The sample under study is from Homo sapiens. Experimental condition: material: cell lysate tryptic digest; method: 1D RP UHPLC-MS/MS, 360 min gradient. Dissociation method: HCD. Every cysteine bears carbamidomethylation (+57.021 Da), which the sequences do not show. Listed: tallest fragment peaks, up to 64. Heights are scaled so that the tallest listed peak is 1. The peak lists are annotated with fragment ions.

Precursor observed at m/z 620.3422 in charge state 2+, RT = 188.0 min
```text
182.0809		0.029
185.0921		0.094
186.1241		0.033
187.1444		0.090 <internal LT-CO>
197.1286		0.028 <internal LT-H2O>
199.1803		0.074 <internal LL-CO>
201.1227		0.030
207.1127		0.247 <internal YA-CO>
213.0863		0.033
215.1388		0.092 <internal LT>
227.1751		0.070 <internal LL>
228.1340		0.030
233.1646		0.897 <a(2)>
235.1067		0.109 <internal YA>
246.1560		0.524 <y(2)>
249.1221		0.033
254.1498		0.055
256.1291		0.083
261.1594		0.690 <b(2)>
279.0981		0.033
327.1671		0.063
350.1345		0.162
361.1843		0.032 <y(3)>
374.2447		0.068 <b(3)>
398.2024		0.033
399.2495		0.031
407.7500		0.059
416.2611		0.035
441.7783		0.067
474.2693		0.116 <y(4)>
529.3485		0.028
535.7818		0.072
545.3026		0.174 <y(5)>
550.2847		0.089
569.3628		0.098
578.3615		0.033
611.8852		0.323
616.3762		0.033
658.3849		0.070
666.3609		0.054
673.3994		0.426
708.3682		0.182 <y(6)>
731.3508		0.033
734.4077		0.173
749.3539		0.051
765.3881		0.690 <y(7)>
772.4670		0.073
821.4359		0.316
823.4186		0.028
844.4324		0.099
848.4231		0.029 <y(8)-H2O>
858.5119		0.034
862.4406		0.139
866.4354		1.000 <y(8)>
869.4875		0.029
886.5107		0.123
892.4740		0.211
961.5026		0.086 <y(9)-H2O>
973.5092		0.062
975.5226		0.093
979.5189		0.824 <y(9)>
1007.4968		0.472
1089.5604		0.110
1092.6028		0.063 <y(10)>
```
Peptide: FLLTGYALDAR, probability 99%
Mods: none | Molecular formula: C58H90N14O16 | Theoretical neutral mass: 1238.6659 Da | Precursor mass error: +3.2 ppm | Matched intensity: 59% | Cleavages seen: 9 of 10 | From protein: Desmoglein-2 (DSG2, Q14126) | Neutral mass: 1238.670 Da | Residues the ladder does not order: A10-R11